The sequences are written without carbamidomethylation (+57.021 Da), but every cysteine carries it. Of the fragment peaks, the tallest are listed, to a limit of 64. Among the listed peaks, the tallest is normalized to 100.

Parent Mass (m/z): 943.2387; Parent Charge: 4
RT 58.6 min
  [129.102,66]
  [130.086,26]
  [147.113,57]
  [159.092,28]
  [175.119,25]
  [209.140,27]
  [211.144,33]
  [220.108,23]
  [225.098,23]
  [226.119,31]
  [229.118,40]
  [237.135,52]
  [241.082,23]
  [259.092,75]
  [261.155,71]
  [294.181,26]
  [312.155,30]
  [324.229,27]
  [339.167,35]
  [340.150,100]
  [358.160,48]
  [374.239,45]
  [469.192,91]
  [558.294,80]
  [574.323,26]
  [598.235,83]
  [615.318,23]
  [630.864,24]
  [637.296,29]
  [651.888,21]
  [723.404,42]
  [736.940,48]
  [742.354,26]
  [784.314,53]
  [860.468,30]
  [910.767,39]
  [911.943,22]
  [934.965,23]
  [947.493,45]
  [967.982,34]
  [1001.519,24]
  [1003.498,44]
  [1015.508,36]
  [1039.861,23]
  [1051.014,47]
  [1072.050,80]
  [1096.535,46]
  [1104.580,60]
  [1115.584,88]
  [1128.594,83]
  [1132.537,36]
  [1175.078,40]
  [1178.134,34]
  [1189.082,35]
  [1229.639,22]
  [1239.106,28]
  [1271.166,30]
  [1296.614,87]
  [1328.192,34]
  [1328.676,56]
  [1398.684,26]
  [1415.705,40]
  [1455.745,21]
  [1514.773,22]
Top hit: (-17.03)-QEVEEWVASGNKRPHLSVILVGENPASHSYVLNK (prob. 0.99)
Elemental formula: C168H261N47O52 | Calculated mass: 3768.9224 Da | Mass error: +0.9 ppm | Intensity explained: 60% | From protein: Bifunctional methylenetetrahydrofolate dehydrogenase/cyclohydrolase, mitochondrial (MTHFD2, P13995) | Location: 55-88 | Protein's organism: Homo sapiens | Precursor neutral mass: 3768.926 Da | Order taken from the database: Q1-E2, V7-V18, G22-E23, P25-A26, S29-V31
Ion assignments: 147.113 [y1+]; 261.155 [y2+]; 374.239 [y3+]; 723.404 [y6+]; 860.468 [y7+]; 947.493 [y8+]; 1115.584 [y10+]; 558.294 [y10++]; 1229.639 [y11+]; 615.318 [y11++]; 1415.705 [y13+]; 1514.773 [y14+]; 241.082 [b2+]; 340.150 [b3+]; 469.192 [b4+]; 598.235 [b5+]; 784.314 [b6+]; 1015.508 [b18++]; 1072.050 [b19++]; 1128.594 [b20++]; 1178.134 [b21++]; 1271.166 [b23++]; 1328.192 [b24++]; 1455.745 [b27++]; 129.102 [y1-H2O+]; 130.086 [y1-NH3+]; 1001.519 [y9-NH3+]; 1398.684 [y13-NH3+]; 312.155 [a3+]; 225.098 [internal SH]; 229.118 [internal EV]; 259.092 [internal EE]; 358.160 [internal EVE]; 159.092 [immonium W]

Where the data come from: Taxonomy: Homo sapiens. Sample details: clinical group: histologically normal; time: fetal; material: ovary; extract: basic reversed-phase peptide fractionation; method: basic reversed-phase fractionation, LTQ Orbitrap Elite; fraction: 14. The proteins were cleaved with trypsin. How were the ions fragmented? By HCD.